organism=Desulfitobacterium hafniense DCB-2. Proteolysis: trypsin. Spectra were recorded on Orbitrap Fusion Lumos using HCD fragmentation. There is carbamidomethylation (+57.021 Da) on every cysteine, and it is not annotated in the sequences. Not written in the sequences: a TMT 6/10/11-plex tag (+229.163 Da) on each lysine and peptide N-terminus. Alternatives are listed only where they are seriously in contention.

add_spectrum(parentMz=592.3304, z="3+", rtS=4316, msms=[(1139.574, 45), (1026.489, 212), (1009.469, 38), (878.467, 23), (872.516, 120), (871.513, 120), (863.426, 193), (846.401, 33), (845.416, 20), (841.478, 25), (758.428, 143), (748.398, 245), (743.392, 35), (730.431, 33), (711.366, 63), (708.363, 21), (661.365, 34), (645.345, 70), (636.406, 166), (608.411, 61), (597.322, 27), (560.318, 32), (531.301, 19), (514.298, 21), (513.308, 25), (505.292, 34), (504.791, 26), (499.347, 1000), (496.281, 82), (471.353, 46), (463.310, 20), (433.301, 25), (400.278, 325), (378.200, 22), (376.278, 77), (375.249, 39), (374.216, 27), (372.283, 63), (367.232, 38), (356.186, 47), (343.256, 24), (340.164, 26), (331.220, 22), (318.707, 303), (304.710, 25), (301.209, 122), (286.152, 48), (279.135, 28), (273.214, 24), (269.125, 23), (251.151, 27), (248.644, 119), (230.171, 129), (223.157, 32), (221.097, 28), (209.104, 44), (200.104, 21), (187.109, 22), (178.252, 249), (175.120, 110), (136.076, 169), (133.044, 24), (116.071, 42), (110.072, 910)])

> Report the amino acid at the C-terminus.
It is arginine (R).

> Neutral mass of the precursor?
1773.969 Da, obtained as 3 × (m/z − 1.00728).

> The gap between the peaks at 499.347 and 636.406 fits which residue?
With a residue mass of 137.059, histidine (H) matches the gap of 137.059.

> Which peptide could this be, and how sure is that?
AVVHLYN[+0.9840]STSVAQR [firm, 99%]

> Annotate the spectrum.
| m/z | ion |
|---|---|
| 110.072 | Imm-H |
| 136.076 | Imm-Y |
| 175.120 | y1 |
| 187.109 | int. SV |
| 200.104 | int. AQ |
| 223.157 | int. HL-CO |
| 230.171 | whole tag |
| 251.151 | int. HL |
| 273.214 | a1 |
| 286.152 | y2-NH3 |
| 301.209 | b1 |
| 318.707 | b4++ |
| 372.283 | a2 |
| 374.216 | y3 |
| 375.249 | b5++ |
| 400.278 | b2 |
| 471.353 | a3 |
| 499.347 | b3 |
| 505.292 | b7-H2O++ |
| 514.298 | b7++ |
| 560.318 | y5 |
| 608.411 | a4 |
| 636.406 | b4 |
| 661.365 | y6 |
| 748.398 | y7 |
| 845.416 | y8-H2O |
| 846.401 | y8-NH3 |
| 863.426 | y8 |
| 1009.469 | y9-NH3 |
| 1026.489 | y9 |
| 1139.574 | y10 |